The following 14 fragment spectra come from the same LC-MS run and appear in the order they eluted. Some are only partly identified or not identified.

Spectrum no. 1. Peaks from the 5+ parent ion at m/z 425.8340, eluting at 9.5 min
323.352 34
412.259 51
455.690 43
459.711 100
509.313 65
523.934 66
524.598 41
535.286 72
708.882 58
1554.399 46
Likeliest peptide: GRPPKPKPEATAEGAEPPAPK - 60% or other - 40%
Precursor neutral mass: 2124.134 Da
Identified fragments: [(412.259, "y4"), (509.313, "y5"), (708.882, "b14²⁺")]

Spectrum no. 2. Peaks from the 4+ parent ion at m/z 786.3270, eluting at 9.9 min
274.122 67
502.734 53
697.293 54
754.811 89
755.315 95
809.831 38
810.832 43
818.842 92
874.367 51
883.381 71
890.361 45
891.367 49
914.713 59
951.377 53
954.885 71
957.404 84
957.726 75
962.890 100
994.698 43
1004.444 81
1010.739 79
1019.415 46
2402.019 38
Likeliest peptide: IC(cam)EAGKC(cam)AEAQC(cam)QQDTQC(cam)PGGGKC(cam)ESGR - 90%
Precursor mass error: -0.1 ppm
Species: Myxococcus xanthus
Precursor neutral mass: 3141.279 Da
Order not shown by the fragments: I1-C2, E3-A4, G5-E9, A10-Q11, C12-Q13, T16-C18, P19-R28
Identified fragments: [(274.122, "b2"), (502.734, "y10²⁺"), (697.293, "y13²⁺"), (754.811, "y14²⁺"), (755.315, "y14²⁺ isotope"), (809.831, "y15-H2O²⁺"), (818.842, "y15²⁺"), (874.367, "y16-NH3²⁺"), (890.361, "y24³⁺"), (962.890, "y17²⁺"), (1004.444, "y10"), (1019.415, "b9")]

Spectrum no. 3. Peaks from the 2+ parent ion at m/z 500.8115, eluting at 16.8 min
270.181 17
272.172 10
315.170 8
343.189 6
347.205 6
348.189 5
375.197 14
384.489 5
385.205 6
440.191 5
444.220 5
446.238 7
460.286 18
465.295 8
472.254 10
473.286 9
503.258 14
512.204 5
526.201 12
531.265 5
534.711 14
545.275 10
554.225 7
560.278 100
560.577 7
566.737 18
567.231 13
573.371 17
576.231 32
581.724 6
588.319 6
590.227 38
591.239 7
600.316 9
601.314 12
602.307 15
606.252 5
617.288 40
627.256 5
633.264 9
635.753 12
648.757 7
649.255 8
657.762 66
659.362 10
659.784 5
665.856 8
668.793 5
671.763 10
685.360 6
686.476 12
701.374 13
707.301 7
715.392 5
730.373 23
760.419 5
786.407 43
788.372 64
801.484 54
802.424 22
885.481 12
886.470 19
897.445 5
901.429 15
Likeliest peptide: AKDLILTAR - 90%
Precursor mass error: +0.8 ppm
Precursor neutral mass: 999.608 Da
Order not shown by the fragments: T7-R9
Identified fragments: [(315.170, "b3"), (347.205, "y3"), (460.286, "y4"), (465.295, "y8²⁺"), (573.371, "y5"), (801.484, "y7")]

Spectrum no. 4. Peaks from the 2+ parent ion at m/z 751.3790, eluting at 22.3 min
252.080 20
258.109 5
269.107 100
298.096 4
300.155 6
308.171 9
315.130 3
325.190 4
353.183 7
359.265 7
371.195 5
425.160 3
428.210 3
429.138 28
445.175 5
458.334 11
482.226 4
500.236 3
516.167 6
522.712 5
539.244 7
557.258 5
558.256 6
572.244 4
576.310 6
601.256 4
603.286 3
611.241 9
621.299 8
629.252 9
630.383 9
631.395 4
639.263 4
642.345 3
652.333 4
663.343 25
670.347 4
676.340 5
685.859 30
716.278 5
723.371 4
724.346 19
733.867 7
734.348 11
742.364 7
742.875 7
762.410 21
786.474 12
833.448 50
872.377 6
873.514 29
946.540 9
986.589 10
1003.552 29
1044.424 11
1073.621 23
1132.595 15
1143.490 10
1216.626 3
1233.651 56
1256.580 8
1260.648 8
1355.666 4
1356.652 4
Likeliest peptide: MHC(cam)SISGVGDVLVK - 99%
Precursor mass error: +0.4 ppm
Species: Myxococcus xanthus
Precursor neutral mass: 1500.743 Da
Order not shown by the fragments: G7-V8, G9-D10, V13-K14
Identified fragments: [(269.107, "b2"), (298.096, "HC(cam) internal"), (359.265, "y3"), (371.195, "VGDV internal"), (429.138, "b3"), (458.334, "y4"), (516.167, "b4"), (522.712, "b10²⁺"), (572.244, "b11²⁺"), (601.256, "a5"), (611.241, "b5-H2O"), (629.252, "b5"), (630.383, "y6"), (685.859, "y13²⁺"), (786.474, "y8"), (872.377, "b8"), (873.514, "y9"), (986.589, "y10"), (1044.424, "b10"), (1073.621, "y11"), (1143.490, "b11"), (1216.626, "y12-NH3"), (1233.651, "y12"), (1256.580, "b12")]

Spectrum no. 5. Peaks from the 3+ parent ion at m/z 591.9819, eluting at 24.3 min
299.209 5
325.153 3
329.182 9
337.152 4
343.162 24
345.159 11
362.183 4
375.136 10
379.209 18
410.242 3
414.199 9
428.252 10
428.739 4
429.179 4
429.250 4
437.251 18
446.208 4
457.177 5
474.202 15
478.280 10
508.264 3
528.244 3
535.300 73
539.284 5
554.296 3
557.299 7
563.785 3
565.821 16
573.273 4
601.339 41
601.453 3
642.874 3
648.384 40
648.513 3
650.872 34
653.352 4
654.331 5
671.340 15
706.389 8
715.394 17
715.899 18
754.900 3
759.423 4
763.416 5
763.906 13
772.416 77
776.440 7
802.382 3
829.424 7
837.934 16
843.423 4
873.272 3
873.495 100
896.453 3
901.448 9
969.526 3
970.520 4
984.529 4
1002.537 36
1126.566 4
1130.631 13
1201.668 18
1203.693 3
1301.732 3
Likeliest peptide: VMNEVAKEPQLGVFGR - 99%
Precursor mass error: -0.3 ppm
Species: Myxococcus xanthus
Precursor neutral mass: 1772.924 Da
Order not shown by the fragments: M2-N3, F14-R16
Identified fragments: [(299.209, "VAK internal"), (325.153, "NEV-H2O internal"), (329.182, "AKE internal"), (343.162, "NEV internal"), (345.159, "b3"), (362.183, "y3-NH3"), (375.136, "MNE internal"), (379.209, "y3"), (414.199, "NEVA internal"), (428.252, "EVAK internal"), (428.739, "y8-NH3²⁺"), (437.251, "y8²⁺"), (446.208, "a4"), (457.177, "b4-NH3"), (474.202, "b4"), (478.280, "y4"), (535.300, "y5"), (563.785, "b10²⁺"), (565.821, "y10²⁺"), (573.273, "b5"), (601.339, "y11²⁺"), (648.384, "y6"), (650.872, "y12²⁺"), (706.389, "y13-H2O²⁺"), (715.394, "y13²⁺"), (715.899, "y13²⁺ isotope"), (759.423, "y7-NH3"), (763.416, "y14-H2O²⁺"), (763.906, "y14-NH3²⁺"), (776.440, "y7"), (829.424, "y15-NH3²⁺"), (837.934, "y15²⁺"), (873.495, "y8"), (901.448, "b8"), (984.529, "y9-H2O"), (1002.537, "y9"), (1126.566, "b10"), (1130.631, "y10"), (1201.668, "y11")]

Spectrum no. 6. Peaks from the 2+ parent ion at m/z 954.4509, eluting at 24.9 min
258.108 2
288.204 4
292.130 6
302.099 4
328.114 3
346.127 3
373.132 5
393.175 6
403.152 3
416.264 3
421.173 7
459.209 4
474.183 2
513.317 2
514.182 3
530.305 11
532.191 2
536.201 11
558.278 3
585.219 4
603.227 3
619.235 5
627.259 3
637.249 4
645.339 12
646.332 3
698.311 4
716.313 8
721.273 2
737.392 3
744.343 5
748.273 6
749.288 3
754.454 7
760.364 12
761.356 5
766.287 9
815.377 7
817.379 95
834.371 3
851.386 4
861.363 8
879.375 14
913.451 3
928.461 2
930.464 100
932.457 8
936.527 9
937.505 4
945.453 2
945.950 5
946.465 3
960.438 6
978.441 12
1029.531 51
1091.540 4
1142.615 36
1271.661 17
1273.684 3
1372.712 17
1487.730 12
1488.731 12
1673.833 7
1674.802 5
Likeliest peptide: YAGEDTELVLGDDNQIR - 99%
Precursor mass error: -1.9 ppm
Species: Myxococcus xanthus
Precursor neutral mass: 1906.887 Da
Order not shown by the fragments: Y1-G3, I16-R17
Identified fragments: [(258.108, "AGE internal"), (288.204, "y2"), (292.130, "b3"), (302.099, "GED internal"), (328.114, "EDT-H2O internal"), (346.127, "EDT internal"), (393.175, "a4"), (416.264, "y3"), (421.173, "b4"), (459.209, "DTEL internal"), (530.305, "y4"), (536.201, "b5"), (619.235, "b6-H2O"), (637.249, "b6"), (645.339, "y5"), (748.273, "b7-H2O"), (760.364, "y6"), (766.287, "b7"), (817.379, "y7"), (861.363, "b8-H2O"), (879.375, "b8"), (913.451, "y8-NH3"), (930.464, "y8"), (945.453, "precursor-H2O²⁺"), (945.950, "precursor-NH3²⁺"), (960.438, "b9-H2O"), (978.441, "b9"), (1029.531, "y9"), (1091.540, "b10"), (1142.615, "y10"), (1271.661, "y11"), (1372.712, "y12"), (1487.730, "y13"), (1488.731, "y13 isotope")]

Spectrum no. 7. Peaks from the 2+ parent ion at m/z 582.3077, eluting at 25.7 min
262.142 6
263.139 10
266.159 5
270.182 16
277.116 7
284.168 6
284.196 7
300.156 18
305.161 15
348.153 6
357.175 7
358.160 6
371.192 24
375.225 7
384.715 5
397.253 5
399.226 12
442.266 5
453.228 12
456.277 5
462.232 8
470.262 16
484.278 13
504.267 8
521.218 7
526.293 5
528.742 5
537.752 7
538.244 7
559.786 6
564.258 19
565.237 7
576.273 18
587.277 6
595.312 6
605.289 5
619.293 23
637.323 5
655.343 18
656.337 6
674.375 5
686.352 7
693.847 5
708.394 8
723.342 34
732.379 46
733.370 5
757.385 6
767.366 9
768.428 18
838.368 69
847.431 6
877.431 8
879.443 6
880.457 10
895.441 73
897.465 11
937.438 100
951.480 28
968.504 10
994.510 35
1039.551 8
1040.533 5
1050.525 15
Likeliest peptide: LLVDFNATDR - 99%
Precursor mass error: +2.2 ppm
Species: Myxococcus xanthus
Precursor neutral mass: 1162.601 Da
Order not shown by the fragments: A7-R10
Identified fragments: [(462.232, "y4"), (576.273, "y5"), (723.342, "y6"), (838.368, "y7"), (937.438, "y8"), (1050.525, "y9")]

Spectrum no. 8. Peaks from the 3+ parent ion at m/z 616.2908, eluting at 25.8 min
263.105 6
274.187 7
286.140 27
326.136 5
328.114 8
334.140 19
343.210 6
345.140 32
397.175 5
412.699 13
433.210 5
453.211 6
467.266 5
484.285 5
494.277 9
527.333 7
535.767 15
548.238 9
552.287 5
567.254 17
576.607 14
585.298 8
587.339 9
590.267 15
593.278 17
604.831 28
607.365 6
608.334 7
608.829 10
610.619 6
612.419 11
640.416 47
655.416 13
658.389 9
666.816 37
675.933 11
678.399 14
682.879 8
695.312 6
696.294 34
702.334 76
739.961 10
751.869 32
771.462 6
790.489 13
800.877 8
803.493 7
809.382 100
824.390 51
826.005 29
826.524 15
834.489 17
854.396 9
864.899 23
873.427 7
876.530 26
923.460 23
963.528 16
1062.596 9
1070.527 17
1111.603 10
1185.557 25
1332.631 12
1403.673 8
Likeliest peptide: TQDVAFDFVKENYDR - 99%
Precursor mass error: -1.5 ppm
Species: Myxococcus xanthus
Precursor neutral mass: 1845.851 Da
Order not shown by the fragments: T1-Q2, Y13-R15
Identified fragments: [(263.105, "FD internal"), (286.140, "DVA internal"), (328.114, "b3-NH3"), (334.140, "AFD internal"), (345.140, "b3"), (412.699, "y6²⁺"), (433.210, "DVAF internal"), (453.211, "y3"), (535.767, "y8²⁺"), (567.254, "y4"), (593.278, "y9²⁺"), (610.619, "precursor-NH3³⁺"), (666.816, "y10²⁺"), (696.294, "y5"), (702.334, "y11²⁺"), (751.869, "y12²⁺"), (800.877, "y13-NH3²⁺"), (809.382, "y13²⁺"), (824.390, "y6"), (864.899, "y14-NH3²⁺"), (923.460, "y7"), (1070.527, "y8"), (1185.557, "y9"), (1332.631, "y10"), (1403.673, "y11")]
Likely interfering peptide: AVVEGVALGVYR [z=2] - y4 494.277, y6 678.399, y8 834.489, y9 963.528, y10 1062.596

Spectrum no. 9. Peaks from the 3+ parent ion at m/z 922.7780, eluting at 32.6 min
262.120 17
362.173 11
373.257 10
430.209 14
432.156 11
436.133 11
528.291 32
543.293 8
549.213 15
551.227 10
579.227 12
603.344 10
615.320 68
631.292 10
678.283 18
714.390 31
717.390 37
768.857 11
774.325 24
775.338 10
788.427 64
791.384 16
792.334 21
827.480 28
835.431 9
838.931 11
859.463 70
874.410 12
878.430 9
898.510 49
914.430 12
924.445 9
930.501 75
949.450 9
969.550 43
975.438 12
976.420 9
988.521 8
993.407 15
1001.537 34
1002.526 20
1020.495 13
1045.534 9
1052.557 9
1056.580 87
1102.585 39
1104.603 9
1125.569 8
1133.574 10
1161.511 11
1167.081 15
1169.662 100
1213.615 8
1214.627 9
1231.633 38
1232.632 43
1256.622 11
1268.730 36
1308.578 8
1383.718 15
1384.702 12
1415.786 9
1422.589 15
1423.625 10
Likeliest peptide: SGMC(cam)LGSVGGSPAFNIETAAAANTEVVR - 99%
Precursor mass error: +0.3 ppm
Species: Myxococcus xanthus
Precursor neutral mass: 2765.312 Da
Order not shown by the fragments: S1-C4, G6-V8, G9-S11, T24-E25, V26-R28
Identified fragments: [(373.257, "y3"), (430.209, "PAFN internal"), (436.133, "b4"), (543.293, "y11-NH3²⁺"), (549.213, "b5"), (603.344, "y5"), (717.390, "y6"), (774.325, "b8-H2O"), (788.427, "y7"), (792.334, "b8"), (838.931, "y16²⁺"), (859.463, "y8"), (930.501, "y9"), (993.407, "b11"), (1001.537, "y10"), (1102.585, "y11"), (1161.511, "b13"), (1213.615, "y12-H2O"), (1214.627, "y12-H2O isotope"), (1231.633, "y12"), (1232.632, "y12 isotope"), (1308.578, "b14"), (1422.589, "b15")]

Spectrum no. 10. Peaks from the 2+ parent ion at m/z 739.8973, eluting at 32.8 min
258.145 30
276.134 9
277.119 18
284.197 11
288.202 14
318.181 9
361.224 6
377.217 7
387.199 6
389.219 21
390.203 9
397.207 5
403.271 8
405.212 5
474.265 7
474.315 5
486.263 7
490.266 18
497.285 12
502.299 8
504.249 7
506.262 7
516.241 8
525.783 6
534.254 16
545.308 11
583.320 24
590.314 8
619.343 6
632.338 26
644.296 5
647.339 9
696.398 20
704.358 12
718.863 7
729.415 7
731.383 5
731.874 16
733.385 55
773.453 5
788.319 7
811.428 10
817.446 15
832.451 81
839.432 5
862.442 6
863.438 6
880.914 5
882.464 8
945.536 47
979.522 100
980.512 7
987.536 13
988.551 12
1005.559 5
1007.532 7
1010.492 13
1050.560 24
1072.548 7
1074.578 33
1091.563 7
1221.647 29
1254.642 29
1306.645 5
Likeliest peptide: TGVFEIVTSAGELR - 99%
Precursor mass error: +1.6 ppm
Species: Myxococcus xanthus
Precursor neutral mass: 1477.780 Da
Order not shown by the fragments: T1-V3, G11-E12, L13-R14
Identified fragments: [(258.145, "b3"), (288.202, "y2"), (377.217, "a4"), (387.199, "b4-H2O"), (390.203, "FEI internal"), (405.212, "b4"), (474.265, "y4"), (506.262, "a5"), (516.241, "b5-H2O"), (534.254, "b5"), (545.308, "y5"), (619.343, "a6"), (632.338, "y6"), (647.339, "b6"), (731.383, "precursor-NH3²⁺"), (733.385, "y7"), (832.451, "y8"), (945.536, "y9"), (1074.578, "y10"), (1221.647, "y11")]

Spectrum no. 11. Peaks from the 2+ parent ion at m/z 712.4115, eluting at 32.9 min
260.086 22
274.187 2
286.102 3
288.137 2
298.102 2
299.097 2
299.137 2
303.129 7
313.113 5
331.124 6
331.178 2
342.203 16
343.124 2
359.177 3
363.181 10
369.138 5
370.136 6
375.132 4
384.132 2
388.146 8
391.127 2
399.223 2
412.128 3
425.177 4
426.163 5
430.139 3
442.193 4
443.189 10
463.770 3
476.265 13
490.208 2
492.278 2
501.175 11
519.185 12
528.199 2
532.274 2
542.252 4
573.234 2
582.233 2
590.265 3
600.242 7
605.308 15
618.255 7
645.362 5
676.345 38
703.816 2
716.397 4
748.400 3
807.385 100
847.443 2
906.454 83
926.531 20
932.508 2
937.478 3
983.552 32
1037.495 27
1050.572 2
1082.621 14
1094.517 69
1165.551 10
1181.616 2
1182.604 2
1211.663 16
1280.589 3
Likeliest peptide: VIEVGPLALEEVR - 99%
Precursor mass error: +0.2 ppm
Species: Myxococcus xanthus
Precursor neutral mass: 1422.808 Da
Order not shown by the fragments: V1-I2, P6-L7, V12-R13
Identified fragments: [(274.187, "y2"), (342.203, "b3"), (463.770, "y8²⁺"), (492.278, "y9²⁺"), (532.274, "y4"), (645.362, "y5"), (716.397, "y6"), (926.531, "y8"), (983.552, "y9"), (1082.621, "y10"), (1211.663, "y11")]
Likely interfering peptide: GSDAGMVMAELMGR [z=2] - b3 260.086, b4 331.124, y3 363.181, b5 388.146, y4 476.265, b6 519.185, y5 605.308, b7 618.255, y6 676.345, y7 807.385, y8 906.454, y9 1037.495, y10 1094.517, y11 1165.551, y12 1280.589

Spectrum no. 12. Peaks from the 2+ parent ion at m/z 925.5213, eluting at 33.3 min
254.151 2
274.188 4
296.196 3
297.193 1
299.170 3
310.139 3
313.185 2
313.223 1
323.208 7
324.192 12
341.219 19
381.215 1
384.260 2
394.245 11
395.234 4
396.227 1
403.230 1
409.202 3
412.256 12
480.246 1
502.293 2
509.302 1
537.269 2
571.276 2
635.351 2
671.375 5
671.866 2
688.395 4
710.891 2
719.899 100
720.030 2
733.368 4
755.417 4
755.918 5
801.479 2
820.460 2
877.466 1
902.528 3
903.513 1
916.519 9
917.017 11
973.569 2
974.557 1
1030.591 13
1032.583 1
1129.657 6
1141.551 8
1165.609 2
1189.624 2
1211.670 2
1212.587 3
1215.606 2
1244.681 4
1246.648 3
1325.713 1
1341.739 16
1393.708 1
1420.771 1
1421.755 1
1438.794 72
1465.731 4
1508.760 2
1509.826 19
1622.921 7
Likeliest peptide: QVIAPPDVGATLSVVEVR - 99%
Precursor mass error: -1.5 ppm
Species: Myxococcus xanthus
Precursor neutral mass: 1849.028 Da
Order not shown by the fragments: Q1-V2, S13-V14, V17-R18
Identified fragments: [(274.188, "y2"), (310.139, "PPD internal"), (313.223, "a3"), (323.208, "b3-H2O"), (324.192, "b3-NH3"), (341.219, "b3"), (384.260, "a4"), (394.245, "b4-H2O"), (395.234, "b4-NH3"), (403.230, "y3"), (412.256, "b4"), (502.293, "y4"), (509.302, "b5"), (537.269, "PPDVGA internal"), (671.375, "y13²⁺"), (688.395, "y6"), (710.891, "y14-H2O²⁺"), (719.899, "y14²⁺"), (755.417, "y15²⁺"), (755.918, "y15²⁺ isotope"), (801.479, "y7"), (820.460, "b8"), (902.528, "y8"), (916.519, "precursor-H2O²⁺"), (917.017, "precursor-NH3²⁺"), (973.569, "y9"), (1030.591, "y10"), (1129.657, "y11"), (1244.681, "y12"), (1341.739, "y13"), (1420.771, "y14-H2O"), (1421.755, "y14-NH3"), (1438.794, "y14"), (1509.826, "y15"), (1622.921, "y16")]

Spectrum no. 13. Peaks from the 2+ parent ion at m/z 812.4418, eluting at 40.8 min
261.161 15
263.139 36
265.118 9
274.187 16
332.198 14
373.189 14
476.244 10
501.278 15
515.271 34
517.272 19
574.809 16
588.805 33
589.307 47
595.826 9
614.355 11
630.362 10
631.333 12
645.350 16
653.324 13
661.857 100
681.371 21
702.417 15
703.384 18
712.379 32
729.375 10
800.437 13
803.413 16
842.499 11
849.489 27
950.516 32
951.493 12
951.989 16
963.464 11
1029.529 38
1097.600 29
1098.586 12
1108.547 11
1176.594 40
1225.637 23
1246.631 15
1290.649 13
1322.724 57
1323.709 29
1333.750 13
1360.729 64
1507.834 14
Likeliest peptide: SLTPGAFTFILEATR - 99%
Precursor mass error: +1.4 ppm
Species: Myxococcus xanthus
Precursor neutral mass: 1622.869 Da
Order not shown by the fragments: S1-L2, G5-A6, E12-R15
Identified fragments: [(373.189, "PGAF internal"), (476.244, "y4"), (661.857, "y12²⁺"), (702.417, "y6"), (703.384, "y13-H2O²⁺"), (712.379, "y13²⁺"), (849.489, "y7"), (950.516, "y8"), (1097.600, "y9"), (1225.637, "y11"), (1322.724, "y12")]

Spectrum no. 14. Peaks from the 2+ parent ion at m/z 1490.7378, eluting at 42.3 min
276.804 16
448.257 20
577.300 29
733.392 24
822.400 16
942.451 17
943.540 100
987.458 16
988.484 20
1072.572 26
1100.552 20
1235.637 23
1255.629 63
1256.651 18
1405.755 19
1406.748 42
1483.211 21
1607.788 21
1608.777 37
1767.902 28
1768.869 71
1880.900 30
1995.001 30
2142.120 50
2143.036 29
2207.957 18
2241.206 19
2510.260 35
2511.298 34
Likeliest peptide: LQTEPGDVFLLC(cam)SDGLYEPLGVEGLMK - 90%
Precursor mass error: +0.0 ppm
Species: Myxococcus xanthus
Precursor neutral mass: 2979.461 Da
Order not shown by the fragments: L1-L10, L11-C12, S13-D14, G15-L16, P19-L20, G21-V22, G24-K27
Identified fragments: [(448.257, "y4"), (577.300, "y5"), (733.392, "y7"), (822.400, "b8-H2O"), (943.540, "y9"), (988.484, "y18-H2O²⁺"), (1072.572, "y10"), (1100.552, "b10"), (1235.637, "y11"), (1405.755, "y13"), (1607.788, "y15"), (1880.900, "y17")]

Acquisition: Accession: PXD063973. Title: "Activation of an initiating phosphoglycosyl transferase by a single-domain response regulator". The origin of the sample is Myxococcus xanthus DK 1622. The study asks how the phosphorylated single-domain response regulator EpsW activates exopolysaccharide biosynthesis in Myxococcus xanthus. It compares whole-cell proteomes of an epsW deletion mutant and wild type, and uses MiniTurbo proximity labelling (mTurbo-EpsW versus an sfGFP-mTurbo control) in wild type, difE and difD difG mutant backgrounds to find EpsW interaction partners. Experimental condition: strain: DK1622 background; material: cells. The peptides come from proteins digested with trypsin. Peptides were fragmented with HCD and the spectra were recorded on Orbitrap Exploris 480.